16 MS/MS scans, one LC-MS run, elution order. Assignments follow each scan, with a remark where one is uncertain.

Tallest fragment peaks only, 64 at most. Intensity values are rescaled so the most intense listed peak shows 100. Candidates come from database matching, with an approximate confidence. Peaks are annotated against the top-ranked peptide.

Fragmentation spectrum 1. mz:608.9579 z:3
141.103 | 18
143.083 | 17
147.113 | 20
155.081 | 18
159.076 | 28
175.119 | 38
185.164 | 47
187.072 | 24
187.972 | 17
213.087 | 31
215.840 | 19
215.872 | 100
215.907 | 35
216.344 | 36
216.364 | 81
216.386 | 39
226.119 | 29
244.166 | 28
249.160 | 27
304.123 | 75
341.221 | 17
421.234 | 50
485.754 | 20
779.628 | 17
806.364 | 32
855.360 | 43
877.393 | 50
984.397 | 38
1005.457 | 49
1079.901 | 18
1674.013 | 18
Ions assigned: 175.119 (y1), 421.234 (y7++), 485.754 (y8++), 806.364 (y14++), 855.360 (b8), 984.397 (b9)
First choice: GRDAENPDEPREGINR
Conf.: 0.90
Molecular formula: C72H117N27O29
Theoretical neutral mass: 1823.8511 Da
Bonds covered: 4 of 15
Stretches of unproven order: G1-R2, D3-D8, P10-N15

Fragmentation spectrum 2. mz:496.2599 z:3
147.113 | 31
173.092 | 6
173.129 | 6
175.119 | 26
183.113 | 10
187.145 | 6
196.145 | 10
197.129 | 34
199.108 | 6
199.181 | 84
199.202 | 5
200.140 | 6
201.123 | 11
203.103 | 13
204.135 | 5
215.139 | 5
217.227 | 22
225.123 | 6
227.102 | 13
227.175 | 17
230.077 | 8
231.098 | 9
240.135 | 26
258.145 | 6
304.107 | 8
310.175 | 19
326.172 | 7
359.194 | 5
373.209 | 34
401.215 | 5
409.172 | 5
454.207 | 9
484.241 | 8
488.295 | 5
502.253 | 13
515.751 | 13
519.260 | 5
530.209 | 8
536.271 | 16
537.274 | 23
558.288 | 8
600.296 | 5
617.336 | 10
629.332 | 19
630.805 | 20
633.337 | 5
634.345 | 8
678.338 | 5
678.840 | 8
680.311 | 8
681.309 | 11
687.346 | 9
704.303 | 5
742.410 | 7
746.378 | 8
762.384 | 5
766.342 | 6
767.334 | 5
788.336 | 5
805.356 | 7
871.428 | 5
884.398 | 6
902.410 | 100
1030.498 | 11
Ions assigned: 147.113 (y1), 373.209 (y3), 502.253 (y4), 704.303 (y6), 805.356 (y7), 902.410 (y8), 1030.498 (y9), 515.751 (y9++), 630.805 (y11++), 687.346 (y12++), 227.175 (b2), 258.145 (y2-H2O), 484.241 (y4-H2O), 788.336 (y7-NH3), 884.398 (y8-H2O), 678.338 (y12-H2O++), 678.840 (y12-NH3++), 199.181 (a2), 187.145 (internal LT-CO), 197.129 (internal LT-H2O), 199.108 (internal PT), 203.103 (internal TE-CO), 215.139 (internal LT), 227.102 (internal EP), 231.098 (internal TE), 359.194 (internal TEK), 530.209 (internal PTSDE)
First choice: ILTEKPTSDEPEK
Conf.: 0.99
Molecular formula: C64H107N15O25
Theoretical neutral mass: 1485.7563 Da
Bonds covered: 9 of 12
Stretches of unproven order: T3-E4, S8-D9, P11-E12

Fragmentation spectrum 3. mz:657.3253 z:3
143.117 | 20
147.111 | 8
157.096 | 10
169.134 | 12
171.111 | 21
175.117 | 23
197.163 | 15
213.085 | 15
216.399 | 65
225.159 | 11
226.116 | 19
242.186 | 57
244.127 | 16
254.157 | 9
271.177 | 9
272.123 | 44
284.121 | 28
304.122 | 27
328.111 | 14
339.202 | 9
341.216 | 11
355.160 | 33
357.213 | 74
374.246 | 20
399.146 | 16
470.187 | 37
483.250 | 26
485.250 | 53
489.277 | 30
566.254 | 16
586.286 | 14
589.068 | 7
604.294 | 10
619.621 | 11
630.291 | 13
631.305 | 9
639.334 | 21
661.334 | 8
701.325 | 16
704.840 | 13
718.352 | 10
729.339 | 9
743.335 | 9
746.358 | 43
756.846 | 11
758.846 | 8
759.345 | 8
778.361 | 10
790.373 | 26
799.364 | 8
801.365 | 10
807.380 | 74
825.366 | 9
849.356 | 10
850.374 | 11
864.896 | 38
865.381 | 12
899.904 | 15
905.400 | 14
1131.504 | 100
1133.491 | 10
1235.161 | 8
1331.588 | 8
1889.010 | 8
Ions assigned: 147.111 (y1), 374.246 (y3), 489.277 (y4), 604.294 (y5), 790.373 (y6), 905.400 (y7), 1131.504 (y9), 566.254 (y9++), 630.291 (y10++), 701.325 (y12++), 758.846 (y13++), 807.380 (y14++), 864.896 (y15++), 242.186 (b2), 357.213 (b3), 586.286 (y5-H2O), 225.159 (b2-NH3), 339.202 (b3-H2O), 271.177 (internal AAK), 284.121 (internal PDA), 328.111 (internal DPD), 355.160 (internal PDAA), 399.146 (internal DPDA), 483.250 (internal PDAAK), 759.345 (y13++ M+1)
First choice: IKDPDAAKPEDWDDRAK
Conf.: 0.99
Molecular formula: C85H132N24O30
Theoretical neutral mass: 1968.9541 Da
Bonds covered: 12 of 16
Stretches of unproven order: I1-K2, P9-E10, R15-A16

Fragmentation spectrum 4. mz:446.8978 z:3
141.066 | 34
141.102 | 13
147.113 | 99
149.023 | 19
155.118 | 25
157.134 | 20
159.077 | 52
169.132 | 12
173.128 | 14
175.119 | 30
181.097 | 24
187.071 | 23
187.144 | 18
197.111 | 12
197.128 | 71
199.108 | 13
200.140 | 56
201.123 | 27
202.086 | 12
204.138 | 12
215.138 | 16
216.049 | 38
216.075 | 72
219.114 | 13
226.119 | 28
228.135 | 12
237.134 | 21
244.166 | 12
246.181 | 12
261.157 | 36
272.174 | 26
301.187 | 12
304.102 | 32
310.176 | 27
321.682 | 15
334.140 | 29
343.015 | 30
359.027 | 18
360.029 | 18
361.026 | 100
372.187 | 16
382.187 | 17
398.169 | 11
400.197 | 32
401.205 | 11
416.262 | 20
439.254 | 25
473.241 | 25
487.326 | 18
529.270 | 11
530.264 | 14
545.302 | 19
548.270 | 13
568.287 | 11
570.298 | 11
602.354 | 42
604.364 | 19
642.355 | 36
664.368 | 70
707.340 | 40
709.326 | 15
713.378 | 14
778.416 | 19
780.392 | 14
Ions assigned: 175.119 (y1), 416.262 (y3), 545.302 (y4), 642.355 (y5), 321.682 (y5++), 237.134 (b2), 400.197 (b3), 568.287 (b5), 382.187 (b3-H2O)
First choice: HVYPAEPELQR
Conf.: 0.90
Molecular formula: C60H91N17O18
Theoretical neutral mass: 1337.6728 Da
Bonds covered: 7 of 10
Stretches of unproven order: H1-V2, P4-A5, L9-Q10

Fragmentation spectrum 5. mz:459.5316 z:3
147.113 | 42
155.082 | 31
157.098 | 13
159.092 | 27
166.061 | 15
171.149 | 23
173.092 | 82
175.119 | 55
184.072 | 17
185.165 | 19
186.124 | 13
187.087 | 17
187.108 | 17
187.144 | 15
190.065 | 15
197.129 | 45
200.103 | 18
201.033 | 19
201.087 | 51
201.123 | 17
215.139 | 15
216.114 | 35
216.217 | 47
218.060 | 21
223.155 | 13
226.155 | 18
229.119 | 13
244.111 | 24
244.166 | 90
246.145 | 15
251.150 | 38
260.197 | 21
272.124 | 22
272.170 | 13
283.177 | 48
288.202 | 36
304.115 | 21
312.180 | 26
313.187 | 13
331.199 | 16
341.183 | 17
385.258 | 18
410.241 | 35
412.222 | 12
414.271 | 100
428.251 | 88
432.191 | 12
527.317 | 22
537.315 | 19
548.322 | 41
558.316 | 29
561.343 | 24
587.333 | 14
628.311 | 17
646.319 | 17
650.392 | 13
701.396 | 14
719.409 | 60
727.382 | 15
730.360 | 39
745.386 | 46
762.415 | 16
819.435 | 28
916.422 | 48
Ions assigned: 175.119 (y1), 312.180 (y2), 558.316 (y4), 730.360 (y6), 916.422 (y8), 218.060 (b2), 190.065 (a2), 159.092 (Imm-W)
First choice: GC(cam)GWGEGDFVHR
Conf.: 0.90
Molecular formula: C59H81N19O18S
Theoretical neutral mass: 1375.5728 Da
Bonds covered: 6 of 11
Stretches of unproven order: G1-C2, G3-W4, G5-E6, G7-D8, F9-V10
Probable second peptide in the scan: VGDVYIPR (2+), giving 157.098 (b2), 272.124 (b3), 272.170 (y2), 385.258 (y3), 548.322 (y4), 762.415 (y6), 819.435 (y7)

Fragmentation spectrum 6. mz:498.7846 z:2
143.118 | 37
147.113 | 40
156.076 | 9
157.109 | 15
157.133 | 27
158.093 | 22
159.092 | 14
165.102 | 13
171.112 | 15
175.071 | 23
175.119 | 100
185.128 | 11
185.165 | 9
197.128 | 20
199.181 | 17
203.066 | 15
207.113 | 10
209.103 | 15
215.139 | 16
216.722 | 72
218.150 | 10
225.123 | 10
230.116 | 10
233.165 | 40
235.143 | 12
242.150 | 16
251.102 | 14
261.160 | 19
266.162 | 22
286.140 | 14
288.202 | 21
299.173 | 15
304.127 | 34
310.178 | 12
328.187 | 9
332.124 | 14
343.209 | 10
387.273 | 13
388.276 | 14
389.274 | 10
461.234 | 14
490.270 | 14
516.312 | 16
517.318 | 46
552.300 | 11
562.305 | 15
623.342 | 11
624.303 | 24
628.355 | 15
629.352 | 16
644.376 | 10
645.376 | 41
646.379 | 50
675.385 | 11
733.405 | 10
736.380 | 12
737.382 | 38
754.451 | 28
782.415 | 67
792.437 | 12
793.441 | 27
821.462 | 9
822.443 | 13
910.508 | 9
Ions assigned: 175.119 (y1), 562.305 (b4), 675.385 (b5), 822.443 (b6), 157.109 (y1-H2O), 158.093 (y1-NH3), 490.270 (precursor-NH3++)
First choice: RYIEIFR
Conf.: 0.70
Also possible: RYIELFR - 0.15; other - 0.15

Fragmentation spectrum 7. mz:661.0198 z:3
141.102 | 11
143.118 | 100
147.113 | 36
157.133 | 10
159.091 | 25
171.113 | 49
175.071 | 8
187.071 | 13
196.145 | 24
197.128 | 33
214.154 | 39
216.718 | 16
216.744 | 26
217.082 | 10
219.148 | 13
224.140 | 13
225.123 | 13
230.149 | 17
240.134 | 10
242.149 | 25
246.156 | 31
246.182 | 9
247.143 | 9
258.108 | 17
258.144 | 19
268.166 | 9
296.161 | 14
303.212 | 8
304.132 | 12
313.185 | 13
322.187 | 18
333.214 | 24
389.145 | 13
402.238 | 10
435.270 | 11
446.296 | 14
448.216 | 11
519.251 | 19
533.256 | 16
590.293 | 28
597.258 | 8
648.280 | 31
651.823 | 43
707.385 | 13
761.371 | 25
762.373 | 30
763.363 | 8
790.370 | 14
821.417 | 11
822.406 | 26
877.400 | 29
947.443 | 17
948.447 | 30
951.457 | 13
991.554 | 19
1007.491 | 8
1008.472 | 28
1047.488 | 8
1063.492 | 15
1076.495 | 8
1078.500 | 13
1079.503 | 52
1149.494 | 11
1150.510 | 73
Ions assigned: 246.156 (y2), 448.216 (y4), 519.251 (y5), 590.293 (y6), 790.370 (y8), 877.400 (y9), 1047.488 (y11), 240.134 (b3), 991.554 (b11), 141.102 (a2)
First choice: APAIRPGGTLGLSEAAASDAR
Conf.: 0.90
Molecular formula: C83H141N27O29
Theoretical neutral mass: 1980.0389 Da
Bonds covered: 9 of 20
Stretches of unproven order: A1-A3, I4-L10, E14-A15, S18-D19, A20-R21
Probable second peptide in the scan: QLAGEDMEISVK (2+), giving 147.113 (y1), 242.149 (b2), 246.182 (y2), 313.185 (b3), 333.214 (y3), 446.296 (y4), 1078.500 (y10)

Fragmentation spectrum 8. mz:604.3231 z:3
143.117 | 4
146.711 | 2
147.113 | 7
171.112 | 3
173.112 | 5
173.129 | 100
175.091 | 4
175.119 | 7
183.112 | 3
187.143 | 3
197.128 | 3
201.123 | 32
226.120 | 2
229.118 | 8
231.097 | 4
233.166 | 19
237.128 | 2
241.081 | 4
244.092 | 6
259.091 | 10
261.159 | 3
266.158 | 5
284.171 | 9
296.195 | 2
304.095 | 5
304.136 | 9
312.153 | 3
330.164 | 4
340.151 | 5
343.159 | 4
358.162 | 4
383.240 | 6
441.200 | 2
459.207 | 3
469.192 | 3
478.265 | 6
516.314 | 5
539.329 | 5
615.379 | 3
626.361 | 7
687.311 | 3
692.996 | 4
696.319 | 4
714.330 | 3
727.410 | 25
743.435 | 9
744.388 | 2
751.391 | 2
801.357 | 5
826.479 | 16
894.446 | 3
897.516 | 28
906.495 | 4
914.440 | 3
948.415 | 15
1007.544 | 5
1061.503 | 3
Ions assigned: 147.113 (y1), 284.171 (y2), 383.240 (y3), 539.329 (y5), 626.361 (y6), 727.410 (y7), 826.479 (y8), 897.516 (y9), 201.123 (b2), 330.164 (b3), 459.207 (b4), 687.311 (b6), 801.357 (b7), 914.440 (b8), 183.112 (b2-H2O), 312.153 (b3-H2O), 441.200 (b4-H2O), 173.129 (a2), 143.117 (internal AV-CO), 171.112 (internal AV), 229.118 (internal VE), 231.097 (internal EE-CO), 241.081 (internal EE-H2O), 244.092 (internal EN), 259.091 (internal EE), 340.151 (internal VEE-H2O), 343.159 (internal VEN), 358.162 (internal VEE)
First choice: TVEEVENIAVTSGVVHK
Conf.: 0.99
Molecular formula: C78H131N21O28
Theoretical neutral mass: 1809.9472 Da
Bonds covered: 13 of 16
Stretches of unproven order: T1-V2, V5-E6, G13-V14
Probable second peptide in the scan: MATYQVVELR (2+), giving 175.119 (y1), 516.314 (y4), 615.379 (y5), 743.435 (y6), 1007.544 (y8)

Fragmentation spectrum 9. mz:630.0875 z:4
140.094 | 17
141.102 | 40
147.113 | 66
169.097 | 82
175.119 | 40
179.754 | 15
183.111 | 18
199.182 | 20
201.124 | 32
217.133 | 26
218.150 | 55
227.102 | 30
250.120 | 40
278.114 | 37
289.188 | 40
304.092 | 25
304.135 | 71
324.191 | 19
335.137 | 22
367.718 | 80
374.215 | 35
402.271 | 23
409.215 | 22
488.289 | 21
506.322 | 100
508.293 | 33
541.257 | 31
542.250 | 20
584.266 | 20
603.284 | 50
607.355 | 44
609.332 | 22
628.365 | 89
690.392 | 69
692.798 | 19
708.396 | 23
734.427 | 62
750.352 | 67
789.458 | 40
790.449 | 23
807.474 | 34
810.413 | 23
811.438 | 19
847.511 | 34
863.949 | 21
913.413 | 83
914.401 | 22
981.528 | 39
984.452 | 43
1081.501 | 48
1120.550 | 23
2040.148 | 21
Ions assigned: 147.113 (y1), 218.150 (y2), 289.188 (y3), 402.271 (y4), 628.365 (y6), 1120.550 (y10), 506.322 (b4), 734.427 (b6), 367.718 (b6++), 847.511 (b7), 488.289 (b8++), 863.949 (b15++), 201.124 (y2-NH3)
First choice: LRVHLDIQVGEHTNNYPEIAAK
Conf.: 0.99
Molecular formula: C111H177N33O34
Theoretical neutral mass: 2516.3136 Da
Bonds covered: 11 of 21
Stretches of unproven order: L1-H4, L5-D6, V9-H12, T13-N15, P17-E18

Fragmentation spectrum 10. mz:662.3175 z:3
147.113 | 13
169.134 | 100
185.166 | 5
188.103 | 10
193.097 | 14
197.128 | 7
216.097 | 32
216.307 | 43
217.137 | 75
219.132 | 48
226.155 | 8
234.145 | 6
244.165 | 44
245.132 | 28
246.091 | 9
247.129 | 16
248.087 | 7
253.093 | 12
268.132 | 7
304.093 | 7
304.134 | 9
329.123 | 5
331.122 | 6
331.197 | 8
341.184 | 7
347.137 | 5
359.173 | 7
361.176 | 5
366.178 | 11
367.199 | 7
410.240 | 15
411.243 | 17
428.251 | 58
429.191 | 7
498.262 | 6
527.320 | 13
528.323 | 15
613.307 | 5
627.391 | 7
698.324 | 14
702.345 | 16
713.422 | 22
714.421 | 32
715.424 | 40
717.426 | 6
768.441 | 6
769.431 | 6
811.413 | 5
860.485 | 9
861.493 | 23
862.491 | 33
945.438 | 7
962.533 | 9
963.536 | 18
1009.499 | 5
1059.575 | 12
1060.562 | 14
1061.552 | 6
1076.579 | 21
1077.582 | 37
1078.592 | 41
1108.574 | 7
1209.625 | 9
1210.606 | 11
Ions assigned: 147.113 (y1), 234.145 (y2), 498.262 (y4), 702.345 (y6), 945.438 (y8), 253.093 (b2), 366.178 (b3), 698.324 (b6), 811.413 (b7)
First choice: DHIFQGLTQDQGFYTSK
Conf.: 0.90
Molecular formula: C89H129N23O29
Theoretical neutral mass: 1983.9327 Da
Bonds covered: 9 of 16
Stretches of unproven order: D1-H2, F4-G6, T8-Q9, D10-Q11, G12-F13, Y14-T15

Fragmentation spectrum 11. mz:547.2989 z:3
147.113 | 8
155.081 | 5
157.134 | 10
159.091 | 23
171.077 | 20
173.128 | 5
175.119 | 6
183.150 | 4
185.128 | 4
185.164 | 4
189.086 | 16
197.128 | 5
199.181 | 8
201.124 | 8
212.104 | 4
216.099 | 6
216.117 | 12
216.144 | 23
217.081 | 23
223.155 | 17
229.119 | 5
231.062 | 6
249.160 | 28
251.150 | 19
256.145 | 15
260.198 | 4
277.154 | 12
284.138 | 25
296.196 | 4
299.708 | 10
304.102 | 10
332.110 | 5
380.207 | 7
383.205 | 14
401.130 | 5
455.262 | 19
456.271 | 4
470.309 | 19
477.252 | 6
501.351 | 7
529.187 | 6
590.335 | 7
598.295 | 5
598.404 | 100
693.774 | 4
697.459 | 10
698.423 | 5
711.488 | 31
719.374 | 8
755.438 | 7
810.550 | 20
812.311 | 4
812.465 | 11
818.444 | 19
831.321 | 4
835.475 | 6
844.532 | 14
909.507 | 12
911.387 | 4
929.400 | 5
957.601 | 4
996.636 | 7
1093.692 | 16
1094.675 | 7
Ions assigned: 147.113 (y1), 501.351 (y4), 598.404 (y5), 299.708 (y5++), 711.488 (y6), 810.550 (y7), 996.636 (y8), 1093.692 (y9), 217.081 (b2), 332.110 (b3), 929.400 (b8), 401.130 (b4-H2O), 529.187 (b5-H2O), 911.387 (b8-H2O), 189.086 (a2), 296.196 (internal PVV), 383.205 (internal PWV), 159.091 (Imm-W)
First choice: TDDSQPWVLPVVRK
Conf.: 0.99
Molecular formula: C74H118N20O22
Theoretical neutral mass: 1638.8730 Da
Bonds covered: 9 of 13
Stretches of unproven order: T1-D2, S4-Q5, V11-R13

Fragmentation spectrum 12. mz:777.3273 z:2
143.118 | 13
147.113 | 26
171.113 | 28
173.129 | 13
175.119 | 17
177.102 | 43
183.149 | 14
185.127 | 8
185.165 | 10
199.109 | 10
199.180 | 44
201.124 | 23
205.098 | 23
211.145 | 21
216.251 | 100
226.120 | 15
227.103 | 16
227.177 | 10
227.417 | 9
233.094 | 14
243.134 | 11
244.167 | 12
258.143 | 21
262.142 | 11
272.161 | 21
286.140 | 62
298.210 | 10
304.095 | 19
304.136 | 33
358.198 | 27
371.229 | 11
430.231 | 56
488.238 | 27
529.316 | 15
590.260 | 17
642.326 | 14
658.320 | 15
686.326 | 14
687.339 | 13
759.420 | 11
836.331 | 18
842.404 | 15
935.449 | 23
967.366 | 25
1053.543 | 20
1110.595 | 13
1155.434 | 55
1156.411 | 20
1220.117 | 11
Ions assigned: 147.113 (y1), 430.231 (y4), 590.260 (y5), 836.331 (y7), 967.366 (y8), 1155.434 (y10), 171.113 (b2), 286.140 (b3), 143.118 (a2), 258.143 (a3)
First choice: GLDIGMMDMC(cam)PGEK
Conf.: 0.99
Molecular formula: C62H104N16O22S4
Theoretical neutral mass: 1552.6394 Da
Bonds covered: 8 of 13
Stretches of unproven order: G1-L2, G5-M6, D8-M9, P11-E13

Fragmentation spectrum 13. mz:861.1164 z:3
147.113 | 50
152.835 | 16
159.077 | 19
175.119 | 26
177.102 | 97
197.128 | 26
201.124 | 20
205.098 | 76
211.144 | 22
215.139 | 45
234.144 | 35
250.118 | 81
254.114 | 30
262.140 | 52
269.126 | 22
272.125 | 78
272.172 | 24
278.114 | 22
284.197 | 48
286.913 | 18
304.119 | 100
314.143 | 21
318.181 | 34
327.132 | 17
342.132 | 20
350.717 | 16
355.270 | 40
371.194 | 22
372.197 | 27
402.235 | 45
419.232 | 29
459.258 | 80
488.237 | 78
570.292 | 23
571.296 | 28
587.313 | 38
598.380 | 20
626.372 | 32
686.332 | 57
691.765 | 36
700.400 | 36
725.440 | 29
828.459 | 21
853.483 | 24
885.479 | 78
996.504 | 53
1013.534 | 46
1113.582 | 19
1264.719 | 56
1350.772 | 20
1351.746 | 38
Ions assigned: 147.113 (y1), 234.144 (y2), 402.235 (y4), 459.258 (y5), 587.313 (y6), 700.400 (y7), 828.459 (y8), 885.479 (y9), 1013.534 (y10), 284.197 (b3), 626.372 (b6), 725.440 (b7), 853.483 (b8), 570.292 (y6-NH3), 996.504 (y10-NH3), 314.143 (internal QGQ)
First choice: LGLVGWVQNTDQGTVQGQLQGPASK
Conf.: 0.99
Molecular formula: C112H181N33O37
Theoretical neutral mass: 2580.3296 Da
Bonds covered: 13 of 24
Stretches of unproven order: L1-L3, V4-W6, N9-V15, P22-A23

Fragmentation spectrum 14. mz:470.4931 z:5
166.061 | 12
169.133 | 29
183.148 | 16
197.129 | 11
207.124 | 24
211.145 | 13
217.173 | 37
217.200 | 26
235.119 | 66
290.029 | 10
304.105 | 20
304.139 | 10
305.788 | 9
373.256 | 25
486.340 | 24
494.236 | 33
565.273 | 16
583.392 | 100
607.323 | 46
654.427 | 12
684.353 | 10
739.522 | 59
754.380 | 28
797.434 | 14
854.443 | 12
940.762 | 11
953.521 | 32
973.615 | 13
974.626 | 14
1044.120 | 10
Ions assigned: 739.522 (y6), 973.615 (y8), 684.353 (b6), 797.434 (b7), 953.521 (b9), 974.626 (y8 M+1)
First choice: FLQHGTLVGLLPVPHPILIRK
Conf.: 0.90
Molecular formula: C113H186N30O24
Theoretical neutral mass: 2347.4256 Da
Bonds covered: 5 of 20
Stretches of unproven order: F1-T6, V8-G9, L10-V13, P14-H15, P16-K21
Probable second peptide in the scan: HLQDLFAPLVVR (3+), giving 373.256 (y3), 486.340 (y4), 494.236 (b4), 583.392 (y5), 607.323 (b5)

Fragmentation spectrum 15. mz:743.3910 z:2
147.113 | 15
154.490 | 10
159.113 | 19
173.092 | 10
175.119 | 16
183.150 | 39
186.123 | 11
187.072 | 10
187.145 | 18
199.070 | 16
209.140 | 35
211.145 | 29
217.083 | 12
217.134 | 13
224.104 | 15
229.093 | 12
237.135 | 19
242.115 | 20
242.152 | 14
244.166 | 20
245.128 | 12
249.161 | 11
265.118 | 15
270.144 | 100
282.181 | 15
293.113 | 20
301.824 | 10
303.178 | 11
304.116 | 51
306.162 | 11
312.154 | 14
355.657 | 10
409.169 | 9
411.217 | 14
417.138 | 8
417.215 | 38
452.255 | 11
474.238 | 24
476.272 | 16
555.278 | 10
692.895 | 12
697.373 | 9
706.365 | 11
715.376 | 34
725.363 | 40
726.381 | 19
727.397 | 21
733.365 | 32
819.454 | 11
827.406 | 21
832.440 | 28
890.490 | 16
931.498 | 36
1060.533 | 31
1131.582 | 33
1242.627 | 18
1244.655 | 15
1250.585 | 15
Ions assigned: 175.119 (y1), 306.162 (y2), 476.272 (y4), 733.365 (y6), 832.440 (y7), 931.498 (y8), 1060.533 (y9), 1131.582 (y10), 1244.655 (y11), 242.115 (b3), 555.278 (b6), 706.365 (y13-NH3++), 224.104 (b3-H2O), 282.181 (internal PLA)
First choice: GSPLAEVVEQGIMR
Conf.: 0.99
Molecular formula: C63H108N18O21S
Theoretical neutral mass: 1484.7657 Da
Bonds covered: 9 of 13
Stretches of unproven order: G1-P3, E9-Q10, G11-I12

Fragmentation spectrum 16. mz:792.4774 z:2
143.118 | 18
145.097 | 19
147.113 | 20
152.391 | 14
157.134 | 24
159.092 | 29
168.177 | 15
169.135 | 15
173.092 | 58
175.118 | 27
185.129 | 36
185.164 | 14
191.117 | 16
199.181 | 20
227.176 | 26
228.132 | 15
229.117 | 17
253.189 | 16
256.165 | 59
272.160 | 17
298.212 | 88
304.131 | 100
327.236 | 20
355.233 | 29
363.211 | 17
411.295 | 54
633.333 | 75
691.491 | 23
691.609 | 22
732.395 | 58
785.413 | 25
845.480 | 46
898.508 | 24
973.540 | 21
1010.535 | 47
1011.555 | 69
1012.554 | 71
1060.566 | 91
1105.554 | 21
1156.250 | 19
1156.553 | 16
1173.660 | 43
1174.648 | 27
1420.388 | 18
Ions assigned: 175.118 (y1), 633.333 (y6), 732.395 (y7), 845.480 (y8), 973.540 (y9), 1060.566 (y10), 1173.660 (y11), 185.129 (b2), 298.212 (b3), 411.295 (b4), 157.134 (a2)
First choice: LALLLSQLVGSQSVR
Conf.: 0.99
Molecular formula: C70H126N20O21
Theoretical neutral mass: 1582.9406 Da
Bonds covered: 9 of 14
Stretches of unproven order: L1-A2, G10-V14

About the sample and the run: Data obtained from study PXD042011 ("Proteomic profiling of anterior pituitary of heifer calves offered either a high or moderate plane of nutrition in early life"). Sampled organism(s): Bos taurus. The proteins had been digested by trypsin. Spectra were recorded on Q Exactive HF using HCD fragmentation.